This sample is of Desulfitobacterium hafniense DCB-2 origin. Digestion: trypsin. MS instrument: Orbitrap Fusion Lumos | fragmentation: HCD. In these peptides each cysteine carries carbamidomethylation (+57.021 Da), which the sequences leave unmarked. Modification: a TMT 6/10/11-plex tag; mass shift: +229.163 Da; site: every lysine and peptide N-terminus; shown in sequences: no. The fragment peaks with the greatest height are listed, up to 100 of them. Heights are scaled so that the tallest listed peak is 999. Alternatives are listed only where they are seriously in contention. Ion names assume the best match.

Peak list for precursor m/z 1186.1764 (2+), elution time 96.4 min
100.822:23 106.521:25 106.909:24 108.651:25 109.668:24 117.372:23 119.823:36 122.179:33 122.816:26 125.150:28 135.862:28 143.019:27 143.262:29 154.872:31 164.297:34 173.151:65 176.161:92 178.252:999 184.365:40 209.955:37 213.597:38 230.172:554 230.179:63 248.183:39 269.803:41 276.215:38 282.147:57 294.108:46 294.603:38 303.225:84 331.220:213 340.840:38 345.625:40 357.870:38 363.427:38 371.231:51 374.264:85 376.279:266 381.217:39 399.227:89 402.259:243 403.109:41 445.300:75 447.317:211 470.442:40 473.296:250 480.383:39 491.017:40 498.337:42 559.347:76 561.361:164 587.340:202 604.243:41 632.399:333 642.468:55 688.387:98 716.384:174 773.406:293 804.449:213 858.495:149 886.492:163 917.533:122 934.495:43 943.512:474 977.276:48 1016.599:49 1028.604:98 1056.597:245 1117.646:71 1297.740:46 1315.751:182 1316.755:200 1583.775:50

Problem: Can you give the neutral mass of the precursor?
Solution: Neutral mass: 2370.338 Da; formula: (m/z − 1.00728) × 2.

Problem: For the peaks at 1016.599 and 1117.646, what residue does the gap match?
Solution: A difference of 101.047 is observed; it matches threonine (T), residue mass 101.048.

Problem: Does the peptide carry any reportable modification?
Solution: No, none.

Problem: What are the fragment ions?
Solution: 376.279: y1; 447.317: y2; 561.361: y3; 632.399: y4; 804.449: y6; 917.533: y7; 1016.599: y8; 1117.646: y9; 1315.751: y11; 331.220: b1; 402.259: b2; 473.296: b3; 587.340: b4; 716.384: b5; 773.406: b6; 886.492: b7; 943.512: b8; 1056.597: b9; 1297.740: y11-H2O; 303.225: a1; 374.264: a2; 445.300: a3; 559.347: a4; 688.387: a5; 858.495: a7; 1028.604: a9; 371.231: internal TVIG; 399.227: internal PTTV; 230.172: tag ion; 1316.755: y11 M+1

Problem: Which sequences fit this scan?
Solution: TAANEGIGLPTTVIGDANAK
Match confidence: 99%

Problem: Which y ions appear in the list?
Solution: y1, y2, y3, y4, y6, y7, y8, y9 and y11.